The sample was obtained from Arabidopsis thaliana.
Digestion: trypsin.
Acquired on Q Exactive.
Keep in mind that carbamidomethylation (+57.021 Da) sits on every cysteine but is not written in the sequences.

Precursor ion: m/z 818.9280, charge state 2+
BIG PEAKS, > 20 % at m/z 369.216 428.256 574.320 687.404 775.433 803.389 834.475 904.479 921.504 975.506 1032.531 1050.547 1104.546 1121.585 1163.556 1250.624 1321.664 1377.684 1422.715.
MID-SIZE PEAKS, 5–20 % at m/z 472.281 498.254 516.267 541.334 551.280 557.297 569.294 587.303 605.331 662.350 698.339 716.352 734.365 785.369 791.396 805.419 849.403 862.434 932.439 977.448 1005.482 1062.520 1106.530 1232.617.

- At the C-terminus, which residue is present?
  It is glutamine (Q).

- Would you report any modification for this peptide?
  No modification to report.

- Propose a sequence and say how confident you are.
  TLTAEAESFLKEGIQ
ID confidence: 0.99

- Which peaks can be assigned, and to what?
  1121.585 (y10+); 574.320 (y5+); 921.504 (y8+); 1321.664 (y12+); 1050.547 (y9+); 1422.715 (y13+); 1377.684 (b13+); 1250.624 (y11+); 687.404 (y6+); 834.475 (y7+); 904.479 (y8-NH3+); 369.216 (b4-H2O+); 1032.531 (y9-H2O+); 1232.617 (y11-H2O+); 516.267 (b5+); 498.254 (b5-H2O+); 932.439 (b9-H2O+); 587.303 (b6+); 569.294 (b6-H2O+); 785.369 (b8-H2O+); 716.352 (b7+); 698.339 (b7-H2O+); 557.297 (y5-NH3+)